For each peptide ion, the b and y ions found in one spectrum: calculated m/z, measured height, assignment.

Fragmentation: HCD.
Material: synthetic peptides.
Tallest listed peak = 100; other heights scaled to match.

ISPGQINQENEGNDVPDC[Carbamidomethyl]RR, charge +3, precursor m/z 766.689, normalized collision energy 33
[175.119,9] y1
[201.123,12] b2
[246.129,22] y3^2+
[352.169,14] y5^2+
[401.703,52] y6^2+
[459.217,2] y7^2+
[483.256,3] b5
[491.251,23] y3
[544.749,11] y9^2+
[606.278,2] y4
[609.270,5] y10^2+
[666.292,16] y11^2+
[703.330,12] y5
[730.813,22] y12^2+
[794.842,20] y13^2+
[802.399,20] y6
[851.864,100] y14^2+
[908.406,69] y15^2+
[972.435,19] y16^2+
[1000.946,73] y17^2+
[1049.472,67] y18^2+
[1092.988,9] y19^2+

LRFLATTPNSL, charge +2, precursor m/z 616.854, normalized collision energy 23
[132.102,3] y1
[219.134,24] y2
[270.192,4] b2
[333.177,2] y3
[402.242,1] b7^2+
[417.261,1] b3
[430.230,98] y4
[450.769,2] b8^2+
[507.790,9] b9^2+
[530.345,15] b4
[531.277,21] y5
[551.306,38] b10^2+
[601.382,18] b5
[632.325,4] y6
[702.430,22] b6
[703.362,2] y7
[803.477,100] b7
[963.515,1] y9
[1014.573,16] b9
[1101.605,3] b10

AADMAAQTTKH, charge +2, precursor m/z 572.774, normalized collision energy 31
[143.081,23] b2
[156.077,100] y1
[258.108,79] b3
[284.172,12] y2
[378.704,7] y7^2+
[385.219,8] y3
[389.149,19] b4
[444.224,18] y8^2+
[460.186,17] b5
[486.267,17] y4
[501.737,50] y9^2+
[537.256,20] y10^2+
[614.326,16] y5
[685.363,56] y6
[756.400,50] y7
[887.440,17] y8
[1002.467,31] y9

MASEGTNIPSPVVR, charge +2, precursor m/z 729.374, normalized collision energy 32
[175.119,8] y1
[203.085,8] b2
[274.187,2] y2
[290.117,5] b3
[419.159,1] b4
[470.309,5] y4
[557.341,4] y5
[654.393,100] y6
[691.272,2] b7
[767.477,10] y7
[804.356,3] b8
[881.520,14] y8
[982.568,7] y9
[1039.589,18] y10
[1168.632,4] y11
[1255.664,7] y12
[1326.701,2] y13

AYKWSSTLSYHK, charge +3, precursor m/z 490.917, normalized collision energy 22
[147.113,8] y1
[235.108,19] b2
[267.637,11] y4^2+
[284.172,8] y2
[318.661,2] b5^2+
[324.179,28] y5^2+
[362.177,4] b6^2+
[363.203,4] b3
[374.703,17] y6^2+
[412.701,6] b7^2+
[418.219,8] y7^2+
[447.235,18] y3
[461.735,6] y8^2+
[469.243,5] b8^2+
[512.759,2] b9^2+
[534.267,100] y4
[549.282,3] b4
[554.775,31] y9^2+
[618.822,98] y10^2+
[636.314,8] b5
[647.351,46] y5
[662.820,10] b11^2+
[700.354,26] y11^2+
[723.346,10] b6
[748.399,19] y6
[824.394,25] b7
[835.431,4] y7
[922.463,4] y8
[937.478,3] b8
[1108.542,4] y9

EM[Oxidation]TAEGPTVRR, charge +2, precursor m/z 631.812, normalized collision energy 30
[175.119,67] y1
[277.085,19] b2
[343.209,100] y6^2+
[378.133,6] b3
[443.249,22] y8^2+
[493.773,33] y9^2+
[567.290,65] y10^2+
[685.410,70] y6
[814.453,7] y7
[986.538,9] y9
[1088.504,9] b10

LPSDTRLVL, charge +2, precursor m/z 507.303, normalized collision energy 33
[132.102,6] y1
[211.144,8] b2
[231.170,2] y2
[335.680,12] b6^2+
[392.222,2] b7^2+
[441.756,8] b8^2+
[450.761,100] y8^2+
[500.355,1] y4
[601.403,38] y5
[670.352,7] b6
[716.430,20] y6
[783.436,2] b7
[803.462,91] y7
[882.504,4] b8
[900.515,45] y8

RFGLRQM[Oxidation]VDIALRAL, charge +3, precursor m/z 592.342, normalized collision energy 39
[132.102,37] y1
[203.139,21] y2
[304.177,5] b2
[315.695,39] b5^2+
[359.240,11] y3
[361.198,8] b3
[379.725,11] b6^2+
[453.242,3] b7^2+
[472.324,16] y4
[474.282,24] b4
[543.361,61] y5
[560.290,37] b9^2+
[573.321,3] y10^2+
[616.832,8] b10^2+
[630.383,16] b5
[652.351,21] b11^2+
[656.445,100] y6
[708.893,5] b12^2+
[758.442,8] b6
[771.472,55] y7
[809.958,5] y14^2+
[870.541,18] y8

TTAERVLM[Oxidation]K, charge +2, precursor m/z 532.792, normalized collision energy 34
[147.113,39] y1
[203.103,49] b2
[294.148,34] y2
[329.680,6] b6^2+
[331.705,2] y5^2+
[386.222,5] b7^2+
[396.226,2] y6^2+
[403.182,2] b4
[407.232,9] y3
[431.744,16] y7^2+
[459.739,3] b8^2+
[482.268,45] y8^2+
[506.301,5] y4
[559.283,25] b5
[658.352,24] b6
[662.402,11] y5
[771.436,77] b7
[791.444,24] y6
[862.482,100] y7
[918.471,29] b8
[963.529,16] y8

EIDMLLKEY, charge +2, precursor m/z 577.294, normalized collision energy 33
[182.081,48] y1
[243.134,17] b2
[311.124,7] y2
[358.161,25] b3
[439.219,100] y3
[456.231,8] y7^2+
[489.201,11] b4
[552.303,58] y4
[602.285,8] b5
[665.387,38] y5
[796.427,18] y6
[911.454,53] y7
[972.507,6] b8

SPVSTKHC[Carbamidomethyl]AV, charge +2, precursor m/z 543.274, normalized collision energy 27
[118.086,2] y1
[185.092,36] b2
[189.123,4] y2
[284.160,34] b3
[349.154,18] y3
[371.193,12] b4
[401.697,5] y7^2+
[449.216,32] b8^2+
[451.232,27] y8^2+
[472.240,3] b5
[484.735,100] b9^2+
[486.213,21] y4
[499.758,63] y9^2+
[600.335,7] b6
[614.308,14] y5
[715.356,22] y6
[737.394,5] b7
[802.388,95] y7
[897.425,4] b8
[901.456,41] y8
[998.509,1] y9

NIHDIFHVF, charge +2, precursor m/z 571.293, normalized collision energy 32
[166.086,44] y1
[228.134,11] b2
[265.155,32] y2
[365.193,23] b3
[402.214,19] y3
[439.219,100] b7^2+
[457.730,65] y7^2+
[480.220,22] b4
[488.754,9] b8^2+
[549.282,11] y4
[593.304,42] b5
[662.366,9] y5
[740.373,99] b6
[777.393,23] y6
[877.432,27] b7
[914.452,43] y7